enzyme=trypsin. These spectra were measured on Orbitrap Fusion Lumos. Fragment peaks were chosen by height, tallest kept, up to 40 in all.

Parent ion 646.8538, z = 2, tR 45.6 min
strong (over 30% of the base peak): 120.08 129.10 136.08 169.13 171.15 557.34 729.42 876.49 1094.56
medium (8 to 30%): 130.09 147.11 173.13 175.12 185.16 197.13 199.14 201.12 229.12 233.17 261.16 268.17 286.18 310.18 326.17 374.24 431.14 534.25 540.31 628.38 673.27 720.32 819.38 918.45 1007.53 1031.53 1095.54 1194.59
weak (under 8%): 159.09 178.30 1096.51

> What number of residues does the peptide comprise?
Peptide length = 12 residues.

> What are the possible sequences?
VVSMFTAPTAIR
Est. probability: 0.99
Competing matches: none close

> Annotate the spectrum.
1094.56 (y10), 876.49 (y8), 729.42 (y7), 120.08 (Imm-F), 171.15 (a2), 557.34 (y5), 628.38 (y6), 199.14 (b2), 175.12 (y1), 1007.53 (y9), 286.18 (b3), 268.17 (b3-H2O), 540.31 (y5-NH3)

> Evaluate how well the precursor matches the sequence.
The theoretical m/z is 646.8552, which gives an error of -2.2 ppm.